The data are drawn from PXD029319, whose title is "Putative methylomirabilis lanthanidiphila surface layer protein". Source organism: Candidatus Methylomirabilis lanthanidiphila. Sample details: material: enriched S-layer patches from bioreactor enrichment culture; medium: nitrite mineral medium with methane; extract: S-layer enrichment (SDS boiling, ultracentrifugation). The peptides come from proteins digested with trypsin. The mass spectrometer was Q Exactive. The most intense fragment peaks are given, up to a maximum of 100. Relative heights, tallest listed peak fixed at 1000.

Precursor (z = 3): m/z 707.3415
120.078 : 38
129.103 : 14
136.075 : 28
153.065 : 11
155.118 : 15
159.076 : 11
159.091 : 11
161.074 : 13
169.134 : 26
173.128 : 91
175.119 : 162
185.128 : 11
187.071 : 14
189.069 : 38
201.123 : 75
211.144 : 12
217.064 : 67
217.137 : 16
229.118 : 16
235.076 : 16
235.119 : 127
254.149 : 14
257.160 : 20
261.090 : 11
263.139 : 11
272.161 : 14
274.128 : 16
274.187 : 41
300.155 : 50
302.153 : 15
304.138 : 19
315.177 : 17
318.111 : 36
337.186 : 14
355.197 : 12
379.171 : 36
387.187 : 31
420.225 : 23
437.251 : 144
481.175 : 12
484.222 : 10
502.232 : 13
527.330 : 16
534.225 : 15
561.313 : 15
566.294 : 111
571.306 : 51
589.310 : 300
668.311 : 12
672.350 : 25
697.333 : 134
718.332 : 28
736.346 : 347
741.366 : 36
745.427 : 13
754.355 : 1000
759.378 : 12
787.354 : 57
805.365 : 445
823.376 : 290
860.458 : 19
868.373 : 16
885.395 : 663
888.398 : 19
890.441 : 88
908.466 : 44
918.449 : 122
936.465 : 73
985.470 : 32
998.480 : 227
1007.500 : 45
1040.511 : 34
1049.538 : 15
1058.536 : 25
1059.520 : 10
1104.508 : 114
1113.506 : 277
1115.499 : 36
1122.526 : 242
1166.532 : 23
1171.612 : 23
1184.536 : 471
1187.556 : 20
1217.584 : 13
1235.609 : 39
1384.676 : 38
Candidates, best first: {"HPSGPLM(+15.99)SIADLMGMEYVR": "high, 99%"}
Calculated mass: 2118.9901 Da
Precursor error: +5.9 ppm
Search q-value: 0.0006
Protein match: Ammonia monooxygenase (MELA_02442, A0A564ZNC4)
Location: 168-186
Protein's organism: Candidatus Methylomirabilis
Peaks accounted for: imm(Y) (136.075), internal AD-28 (159.076), internal MG-28 (161.074), internal SI-28 (173.128), y1 (175.119), internal IA (185.128), internal AD (187.071), internal MG (189.069), internal SI (201.123), internal PL (211.144), internal M(+15.99)S-18 (217.064), internal DL (229.118), internal M(+15.99)S (235.076), b2 (235.119), internal SIA-18 (254.149), y2-17 (257.160), internal ME (261.090), internal YV (263.139), internal SIA (272.161), y2 (274.187), internal IAD (300.155), internal LMG (302.153), b3-18 (304.138), internal GME (318.111), internal SGPL (355.197), b4 (379.171), internal SIAD (387.187), y3-17 (420.225), y3 (437.251), internal GMEY (481.175), a6 (561.313), y4 (566.294), b6 (589.310), b7-64 (672.350), y5 (697.333), b7-18 (718.332), b7 (736.346), y6 (754.355), b8-64 (759.378), b8-18 (805.365), b8 (823.376), y7-17 (868.373), y7 (885.395), a9 (908.466), b9-18 (918.449), b9 (936.465), y8 (998.480), b10 (1007.500), b11-18 (1104.508), y9 (1113.506), b11 (1122.526), y10-18 (1166.532), b12-64 (1171.612), y10 (1184.536), b12 (1235.609)